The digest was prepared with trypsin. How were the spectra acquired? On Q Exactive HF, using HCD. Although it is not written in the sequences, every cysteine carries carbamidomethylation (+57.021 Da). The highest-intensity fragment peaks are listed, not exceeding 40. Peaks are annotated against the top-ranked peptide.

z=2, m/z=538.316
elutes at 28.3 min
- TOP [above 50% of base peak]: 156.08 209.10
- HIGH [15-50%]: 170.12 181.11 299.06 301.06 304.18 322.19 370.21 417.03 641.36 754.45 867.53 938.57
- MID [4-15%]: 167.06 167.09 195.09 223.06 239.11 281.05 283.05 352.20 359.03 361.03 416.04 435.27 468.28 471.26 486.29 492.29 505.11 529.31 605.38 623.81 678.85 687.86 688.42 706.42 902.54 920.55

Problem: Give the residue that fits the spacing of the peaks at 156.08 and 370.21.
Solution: The difference is 214.13, which corresponds to lysine (K) with hydroxyisobutyrylation, residue mass 214.13.

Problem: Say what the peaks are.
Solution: 156.08 = y_1 +H; 370.21 = y_2 +K(hib); 471.26 = y_3 +T; 641.36 = y_5 +GL; 754.45 = y_6 +I; 867.53 = y_7 +I; 938.57 = y_8 +A; 209.10 = b_2 +HA; 322.19 = b_3 +I; 435.27 = b_4 +I; 492.29 = b_5 +G; 605.38 = b_6 +L; 706.42 = b_7 +T; 920.55 = b_8 +K(hib); 352.20 = y_2-H2O; 304.18 = b_3-H2O; 688.42 = b_7-H2O; 902.54 = b_8-H2O; 181.11 = a_2; 529.31 = precursor-H2O++; 486.29 = internal GLTK(hib)

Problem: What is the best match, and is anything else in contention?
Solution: HAIIGLTK(hib)H
Match confidence: 90%

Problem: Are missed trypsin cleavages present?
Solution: No missed sites.

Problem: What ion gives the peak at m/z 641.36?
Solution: For m/z 641.36, the assignment is y_5: the last 5 residues (GLTKH), charge 1+.

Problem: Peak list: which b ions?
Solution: b2, b3, b4, b5, b6, b7 and b8.

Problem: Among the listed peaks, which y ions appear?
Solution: y1, y2, y3, y5, y6, y7 and y8.